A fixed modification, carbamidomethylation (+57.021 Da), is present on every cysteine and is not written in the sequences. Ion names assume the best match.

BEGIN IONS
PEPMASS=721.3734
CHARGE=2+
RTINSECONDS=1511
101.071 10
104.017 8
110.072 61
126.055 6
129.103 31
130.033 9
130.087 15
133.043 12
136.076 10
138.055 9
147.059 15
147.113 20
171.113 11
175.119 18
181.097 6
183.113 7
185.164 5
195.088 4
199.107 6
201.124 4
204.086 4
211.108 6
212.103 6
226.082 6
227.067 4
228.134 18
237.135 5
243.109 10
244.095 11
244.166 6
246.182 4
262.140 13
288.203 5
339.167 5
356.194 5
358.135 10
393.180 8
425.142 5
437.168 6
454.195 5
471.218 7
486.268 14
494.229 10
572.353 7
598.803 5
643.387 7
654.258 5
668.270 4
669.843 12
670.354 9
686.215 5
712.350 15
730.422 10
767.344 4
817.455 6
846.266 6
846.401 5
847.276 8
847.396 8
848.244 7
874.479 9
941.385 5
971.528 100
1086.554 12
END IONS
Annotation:
- immonium Q, 101.071
- y1, 175.119
- b2-NH3, 211.108
- b2, 228.134
- y2, 288.203
- b3-NH3, 339.167
- b3, 356.194
- NQD internal, 358.135
- b4-NH3, 454.195
- b4, 471.218
- y10++, 486.268
- y5, 572.353
- y12-H2O++, 598.803
- y6, 643.387
- y7, 730.422
- y8, 817.455
- y9, 874.479
- y10, 971.528
- y11, 1086.554
Matches:
#1 LNQDPGSSAGQVLR (very strong)
Mods: none; Explained intensity: 37%; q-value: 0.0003; Protein's organism: Trichuris suis; Precursor neutral mass: 1440.732 Da; Residues whose order the peaks leave open: L1-N2, G10-V12

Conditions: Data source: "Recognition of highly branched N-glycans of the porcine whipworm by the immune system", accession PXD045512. The sample was sourced from Trichuris suis. The protein sample was treated with trypsin for digestion. Instrument for these spectra: Q Exactive.